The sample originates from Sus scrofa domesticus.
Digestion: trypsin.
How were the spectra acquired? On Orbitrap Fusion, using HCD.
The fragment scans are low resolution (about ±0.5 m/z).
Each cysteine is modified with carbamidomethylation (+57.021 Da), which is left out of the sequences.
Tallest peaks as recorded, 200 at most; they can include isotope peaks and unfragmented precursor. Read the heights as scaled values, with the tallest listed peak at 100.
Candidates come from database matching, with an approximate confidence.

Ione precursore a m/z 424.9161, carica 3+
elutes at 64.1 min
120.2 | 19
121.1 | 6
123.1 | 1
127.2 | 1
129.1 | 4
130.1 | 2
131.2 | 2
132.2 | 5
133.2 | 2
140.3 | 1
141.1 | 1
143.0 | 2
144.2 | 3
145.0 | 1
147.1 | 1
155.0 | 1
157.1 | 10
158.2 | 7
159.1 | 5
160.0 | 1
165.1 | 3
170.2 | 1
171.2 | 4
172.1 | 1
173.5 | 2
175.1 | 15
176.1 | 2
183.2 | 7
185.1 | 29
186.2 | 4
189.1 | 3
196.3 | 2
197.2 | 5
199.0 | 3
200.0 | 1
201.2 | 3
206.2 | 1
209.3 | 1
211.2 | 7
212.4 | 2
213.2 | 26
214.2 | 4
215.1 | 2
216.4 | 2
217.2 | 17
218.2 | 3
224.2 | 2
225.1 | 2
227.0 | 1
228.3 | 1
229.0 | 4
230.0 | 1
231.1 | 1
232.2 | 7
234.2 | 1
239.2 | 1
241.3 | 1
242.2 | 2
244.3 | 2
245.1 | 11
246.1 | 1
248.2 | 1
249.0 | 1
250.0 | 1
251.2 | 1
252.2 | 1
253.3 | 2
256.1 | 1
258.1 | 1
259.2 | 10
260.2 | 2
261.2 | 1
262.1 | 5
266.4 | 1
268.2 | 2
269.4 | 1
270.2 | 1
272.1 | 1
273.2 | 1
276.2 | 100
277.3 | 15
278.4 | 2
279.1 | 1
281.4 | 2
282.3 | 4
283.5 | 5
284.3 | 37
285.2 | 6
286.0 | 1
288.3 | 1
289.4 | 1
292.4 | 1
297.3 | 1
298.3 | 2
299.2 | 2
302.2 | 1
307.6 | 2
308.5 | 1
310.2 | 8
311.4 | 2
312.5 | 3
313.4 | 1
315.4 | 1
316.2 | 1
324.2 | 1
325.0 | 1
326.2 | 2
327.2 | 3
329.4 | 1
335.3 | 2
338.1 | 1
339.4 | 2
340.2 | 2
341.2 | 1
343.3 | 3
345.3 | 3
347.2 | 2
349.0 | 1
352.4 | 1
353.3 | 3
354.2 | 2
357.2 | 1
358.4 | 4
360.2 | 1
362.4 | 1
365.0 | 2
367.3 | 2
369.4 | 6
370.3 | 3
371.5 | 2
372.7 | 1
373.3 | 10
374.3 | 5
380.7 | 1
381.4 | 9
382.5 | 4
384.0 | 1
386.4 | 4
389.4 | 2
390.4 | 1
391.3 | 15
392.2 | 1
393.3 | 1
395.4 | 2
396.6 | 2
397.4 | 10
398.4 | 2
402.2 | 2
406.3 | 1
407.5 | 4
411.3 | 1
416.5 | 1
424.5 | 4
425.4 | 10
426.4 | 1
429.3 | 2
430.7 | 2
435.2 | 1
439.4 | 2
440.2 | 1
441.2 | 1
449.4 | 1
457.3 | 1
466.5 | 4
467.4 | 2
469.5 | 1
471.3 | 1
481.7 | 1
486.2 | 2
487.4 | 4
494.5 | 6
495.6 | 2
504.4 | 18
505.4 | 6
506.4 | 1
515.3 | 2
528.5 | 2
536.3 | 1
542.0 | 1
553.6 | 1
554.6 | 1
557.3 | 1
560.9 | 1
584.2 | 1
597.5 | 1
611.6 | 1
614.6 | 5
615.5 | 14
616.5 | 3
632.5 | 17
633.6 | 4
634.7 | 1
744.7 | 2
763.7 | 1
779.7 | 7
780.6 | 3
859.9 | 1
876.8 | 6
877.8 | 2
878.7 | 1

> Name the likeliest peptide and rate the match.
LVALPFQLDTR
P(correct): 99%

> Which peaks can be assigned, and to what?
120.2: Imm-F
157.1: y1-H2O
175.1: y1
213.2: b2
259.2: y2-NH3
276.2: y2
284.3: b3
373.3: y3-H2O
381.4: y6-H2O(2+)
391.3: y3
392.2: y3+i
397.4: b4
398.4: b4+i
494.5: b5
495.6: b5+i
504.4: y4
505.4: y4+i
632.5: y5
633.6: y5+i

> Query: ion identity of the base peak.
The peak at m/z 276.2 comes from y2, that is, the last 2 residues (TR), charge 1+.

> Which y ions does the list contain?
y1, y2, y3, y4 and y5.